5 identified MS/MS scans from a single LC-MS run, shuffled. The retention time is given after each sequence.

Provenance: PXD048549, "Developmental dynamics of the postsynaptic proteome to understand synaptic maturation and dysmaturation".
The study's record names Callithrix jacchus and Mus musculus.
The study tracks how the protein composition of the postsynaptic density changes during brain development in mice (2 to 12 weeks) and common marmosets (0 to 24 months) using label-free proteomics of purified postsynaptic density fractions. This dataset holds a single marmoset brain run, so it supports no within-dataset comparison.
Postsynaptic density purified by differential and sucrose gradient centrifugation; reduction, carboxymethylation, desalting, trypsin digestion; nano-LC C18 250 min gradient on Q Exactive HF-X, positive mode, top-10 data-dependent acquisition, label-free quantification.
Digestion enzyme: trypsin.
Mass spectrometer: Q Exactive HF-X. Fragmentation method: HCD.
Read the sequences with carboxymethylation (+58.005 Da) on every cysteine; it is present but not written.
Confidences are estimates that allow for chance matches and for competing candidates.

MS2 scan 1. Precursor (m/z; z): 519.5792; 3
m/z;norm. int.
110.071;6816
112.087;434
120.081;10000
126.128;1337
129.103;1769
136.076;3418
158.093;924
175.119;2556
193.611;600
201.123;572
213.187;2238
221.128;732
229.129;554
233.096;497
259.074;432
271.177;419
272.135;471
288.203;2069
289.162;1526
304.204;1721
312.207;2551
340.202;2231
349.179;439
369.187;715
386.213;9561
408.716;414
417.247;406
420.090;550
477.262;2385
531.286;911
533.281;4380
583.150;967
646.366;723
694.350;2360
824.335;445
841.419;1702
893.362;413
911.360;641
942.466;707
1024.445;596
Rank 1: LSKPCCYIFPGGR [very high, 99%]
Annotated peaks: 112.087 -> imm R-NH3; 120.081 -> imm F; 136.076 -> imm Y; 158.093 -> y1-NH3; 175.119 -> y1; 193.611 -> y4++; 201.123 -> b2; 259.074 -> PC internal; 272.135 -> y3-NH3; 289.162 -> y3; 369.187 -> y4-NH3; 386.213 -> y4; 420.090 -> PCC internal; 533.281 -> y5; 583.150 -> PCCY internal; 646.366 -> y6; 911.360 -> b7; 1024.445 -> b8
RT: 198.3 min

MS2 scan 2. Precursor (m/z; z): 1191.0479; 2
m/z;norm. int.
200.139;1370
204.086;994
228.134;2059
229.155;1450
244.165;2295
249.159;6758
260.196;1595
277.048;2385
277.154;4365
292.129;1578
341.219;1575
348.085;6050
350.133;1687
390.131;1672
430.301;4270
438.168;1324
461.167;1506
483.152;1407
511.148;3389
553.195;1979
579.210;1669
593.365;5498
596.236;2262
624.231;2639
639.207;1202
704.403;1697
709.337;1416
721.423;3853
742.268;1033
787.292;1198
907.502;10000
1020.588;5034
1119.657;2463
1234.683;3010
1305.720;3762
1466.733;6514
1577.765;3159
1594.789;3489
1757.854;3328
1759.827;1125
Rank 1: YLCDAYQCADVIWQYGLLK [very high, 99%]
Annotated peaks: 249.159 -> a2; 260.196 -> y2; 277.048 -> CD internal; 277.154 -> b2; 292.129 -> YQ internal; 348.085 -> CDA internal; 350.133 -> DAY internal; 390.131 -> LCD internal; 430.301 -> y4; 438.168 -> b3; 461.167 -> LCDA internal; 511.148 -> CDAY internal; 553.195 -> b4; 593.365 -> y5; 596.236 -> a5; 624.231 -> b5; 704.403 -> y6-NH3; 721.423 -> y6; 787.292 -> b6; 907.502 -> y7; 1020.588 -> y8; 1119.657 -> y9; 1234.683 -> y10; 1305.720 -> y11; 1466.733 -> y12; 1577.765 -> y13-NH3; 1594.789 -> y13; 1757.854 -> y14
RT: 226.6 min

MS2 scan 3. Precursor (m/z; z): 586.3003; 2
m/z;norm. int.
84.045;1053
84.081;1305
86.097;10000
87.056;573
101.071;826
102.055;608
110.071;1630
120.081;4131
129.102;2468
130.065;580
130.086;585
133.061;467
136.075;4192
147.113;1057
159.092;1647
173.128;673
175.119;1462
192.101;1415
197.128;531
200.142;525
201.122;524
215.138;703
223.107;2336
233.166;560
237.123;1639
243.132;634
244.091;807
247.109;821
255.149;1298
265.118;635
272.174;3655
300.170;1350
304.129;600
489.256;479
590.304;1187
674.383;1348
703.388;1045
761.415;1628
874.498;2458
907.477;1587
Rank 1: YTGFLTAGWR [very high, 99%]
Annotated peaks: 86.097 -> imm L/I; 120.081 -> imm F; 136.075 -> imm Y; 159.092 -> imm W; 175.119 -> y1; 197.128 -> LT-H2O internal; 215.138 -> LT internal; 237.123 -> a2; 247.109 -> b2-H2O; 265.118 -> b2; 304.129 -> b3-H2O; 489.256 -> y4; 590.304 -> y5; 703.388 -> y6; 907.477 -> y8
RT: 203.5 min

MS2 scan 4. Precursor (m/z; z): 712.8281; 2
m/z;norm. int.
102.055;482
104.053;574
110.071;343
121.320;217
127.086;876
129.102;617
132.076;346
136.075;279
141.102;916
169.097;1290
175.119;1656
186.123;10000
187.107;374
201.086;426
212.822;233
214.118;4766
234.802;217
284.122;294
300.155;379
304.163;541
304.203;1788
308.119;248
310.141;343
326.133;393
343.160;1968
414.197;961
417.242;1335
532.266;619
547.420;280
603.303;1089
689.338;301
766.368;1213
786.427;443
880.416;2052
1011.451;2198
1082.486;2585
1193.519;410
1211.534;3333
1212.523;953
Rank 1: NVEAMNYADIER [very high, 99%]
Annotated peaks: 102.055 -> imm E; 104.053 -> imm M; 136.075 -> imm Y; 175.119 -> y1; 186.123 -> a2; 201.086 -> EA internal; 214.118 -> b2; 300.155 -> VEA internal; 304.163 -> y2; 326.133 -> b3-NH3; 343.160 -> b3; 414.197 -> b4; 417.242 -> y3; 532.266 -> y4; 603.303 -> y5; 766.368 -> y6; 880.416 -> y7; 1011.451 -> y8; 1082.486 -> y9; 1193.519 -> y10-H2O; 1211.534 -> y10
RT: 183.5 min

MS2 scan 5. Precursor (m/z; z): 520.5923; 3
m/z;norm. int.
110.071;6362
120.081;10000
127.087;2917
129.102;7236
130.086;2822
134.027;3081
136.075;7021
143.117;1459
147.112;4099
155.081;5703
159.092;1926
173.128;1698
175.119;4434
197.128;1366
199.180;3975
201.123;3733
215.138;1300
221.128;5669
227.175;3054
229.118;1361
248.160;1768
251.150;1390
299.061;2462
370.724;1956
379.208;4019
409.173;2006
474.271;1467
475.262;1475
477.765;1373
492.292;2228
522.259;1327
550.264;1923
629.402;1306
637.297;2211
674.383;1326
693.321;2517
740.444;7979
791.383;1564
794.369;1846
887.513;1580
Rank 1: IQHILCTGNLCTK [very high, 99%]
Annotated peaks: 110.071 -> imm H; 129.102 -> y1-H2O; 130.086 -> y1-NH3; 147.112 -> y1; 248.160 -> y2; 379.208 -> b3; 409.173 -> y3; 475.262 -> b4-NH3; 492.292 -> b4; 522.259 -> y4; 693.321 -> y6; 794.369 -> y7
RT: 177.8 min